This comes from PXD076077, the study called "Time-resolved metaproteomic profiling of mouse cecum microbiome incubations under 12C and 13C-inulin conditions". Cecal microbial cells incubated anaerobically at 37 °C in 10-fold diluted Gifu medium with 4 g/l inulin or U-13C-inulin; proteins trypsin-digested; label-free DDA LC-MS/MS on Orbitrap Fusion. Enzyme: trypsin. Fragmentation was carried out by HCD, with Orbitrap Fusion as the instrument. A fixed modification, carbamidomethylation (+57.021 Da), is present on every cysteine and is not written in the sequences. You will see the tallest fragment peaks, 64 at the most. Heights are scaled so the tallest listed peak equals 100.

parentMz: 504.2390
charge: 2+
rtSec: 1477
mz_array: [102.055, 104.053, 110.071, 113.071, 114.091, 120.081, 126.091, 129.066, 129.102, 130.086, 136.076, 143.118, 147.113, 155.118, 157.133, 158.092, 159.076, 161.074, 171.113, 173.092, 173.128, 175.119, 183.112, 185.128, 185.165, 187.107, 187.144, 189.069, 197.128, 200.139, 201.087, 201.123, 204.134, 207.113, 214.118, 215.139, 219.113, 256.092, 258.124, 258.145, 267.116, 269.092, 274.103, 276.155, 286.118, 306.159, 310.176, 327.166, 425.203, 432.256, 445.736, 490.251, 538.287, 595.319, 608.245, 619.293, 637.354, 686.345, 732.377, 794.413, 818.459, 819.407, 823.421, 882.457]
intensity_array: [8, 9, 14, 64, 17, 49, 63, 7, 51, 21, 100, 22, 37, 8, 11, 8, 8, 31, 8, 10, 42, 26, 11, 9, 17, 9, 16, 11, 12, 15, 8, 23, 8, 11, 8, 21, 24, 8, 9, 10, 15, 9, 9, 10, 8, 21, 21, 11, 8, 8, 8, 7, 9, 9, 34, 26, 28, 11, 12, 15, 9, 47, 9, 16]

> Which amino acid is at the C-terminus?
K, that is, lysine.

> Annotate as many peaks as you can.
102.055: immonium E, 104.053: immonium M, 129.102: y1-H2O+, 130.086: y1-NH3+, 147.113: y1+, 161.074: a2+, 189.069: b2+, 258.145: y2-H2O+, 276.155: y2+, 490.251: y4+, 619.293: y5+, 732.377: y6+, 819.407: y7+

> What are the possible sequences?
GMSIEDVEK
Certainty: very strong

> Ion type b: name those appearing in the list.
b2.

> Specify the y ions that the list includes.
y1, y2, y4, y5, y6 and y7.

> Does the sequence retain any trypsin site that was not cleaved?
None were missed.